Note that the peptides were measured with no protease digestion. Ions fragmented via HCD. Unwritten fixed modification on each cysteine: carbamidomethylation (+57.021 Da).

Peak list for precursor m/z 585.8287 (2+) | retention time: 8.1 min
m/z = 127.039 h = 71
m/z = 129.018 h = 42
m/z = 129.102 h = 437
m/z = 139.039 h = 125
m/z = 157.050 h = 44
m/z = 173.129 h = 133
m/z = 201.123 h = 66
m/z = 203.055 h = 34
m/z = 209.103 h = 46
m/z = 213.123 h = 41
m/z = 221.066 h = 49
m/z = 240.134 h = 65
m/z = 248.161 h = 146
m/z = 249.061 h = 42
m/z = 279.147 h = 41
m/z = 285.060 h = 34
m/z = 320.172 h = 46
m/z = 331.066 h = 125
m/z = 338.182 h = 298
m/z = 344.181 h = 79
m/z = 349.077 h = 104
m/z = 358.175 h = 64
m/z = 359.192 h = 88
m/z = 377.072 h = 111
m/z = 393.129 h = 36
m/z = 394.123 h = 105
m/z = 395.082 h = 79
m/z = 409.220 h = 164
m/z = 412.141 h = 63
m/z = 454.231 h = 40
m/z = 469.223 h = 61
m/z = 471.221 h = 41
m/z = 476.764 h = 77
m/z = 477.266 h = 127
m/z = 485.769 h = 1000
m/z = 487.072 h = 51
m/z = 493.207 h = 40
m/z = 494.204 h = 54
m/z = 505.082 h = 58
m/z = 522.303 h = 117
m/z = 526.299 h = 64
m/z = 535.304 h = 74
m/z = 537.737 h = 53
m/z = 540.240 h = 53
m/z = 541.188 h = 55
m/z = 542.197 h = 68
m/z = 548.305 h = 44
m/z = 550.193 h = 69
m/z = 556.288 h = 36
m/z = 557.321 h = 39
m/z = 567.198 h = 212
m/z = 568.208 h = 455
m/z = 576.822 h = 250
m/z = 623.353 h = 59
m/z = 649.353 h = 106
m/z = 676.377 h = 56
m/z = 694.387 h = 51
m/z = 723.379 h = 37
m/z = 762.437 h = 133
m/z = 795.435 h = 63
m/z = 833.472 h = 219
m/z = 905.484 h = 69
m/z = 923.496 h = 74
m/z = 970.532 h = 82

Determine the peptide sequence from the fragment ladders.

The uncharged mass of the precursor at m/z 585.8287 (2+) is 1169.643 Da.

The y ions, taken from the C-terminus, build up from water plus a proton (19.018):
y2 248.161: +229.143 = possibly K + T
y4 477.266: +229.105 = possibly Q + T
y5 548.305: +71.039 = A
y6 649.353: +101.048 = T
y7 762.437: +113.084 = L/I
y8 833.472: +71.035 = A
y9 970.532: +137.060 = H
Last y -> MH+ (whole peptide): 200.12 = possibly L/I + S, or T + V

For the b series, read from the N-terminus and start from a proton (1.007):
b2 201.123: +200.116 = possibly L/I + S, or T + V
b3 338.182: +137.059 = H
b4 409.220: +71.038 = A
b5 522.303: +113.083 = L/I
b6 623.353: +101.050 = T
b7 694.387: +71.034 = A
b8 795.435: +101.048 = T
b9 923.496: +128.061 = Q
Final b -> MH+ less water: 229.14 = possibly K + T

Result: (200.116 Da)HALTATQ(229.143 Da), incomplete where a mass is shown. Mass does not tell L from I, so L stands for either.

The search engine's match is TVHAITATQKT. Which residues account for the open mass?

200.116 Da is TV, whose residues add up to 200.116.
229.143 Da is KT, whose residues add up to 229.143.
Its calculated mass is 1169.640 Da, and the precursor gives 1169.643.

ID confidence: very high, 99%
Labelled peaks: 485.769 = y9^2, 338.182 = b3, 576.822 = precursor-H2O^2, 833.472 = y8, 409.220 = b4, 248.161 = y2, 173.129 = a2, 762.437 = y7, 477.266 = y4, 522.303 = b5, 649.353 = y6, 359.192 = y3-NH3, 970.532 = y9, 476.764 = y9-H2O^2, 535.304 = y10^2, 923.496 = b9, 905.484 = b9-H2O, 201.123 = b2, 526.299 = b10^2, 795.435 = b8, 623.353 = b6, 676.377 = b7-H2O, 694.387 = b7, 320.172 = b3-H2O, 209.103 = internal-HA, 548.305 = y5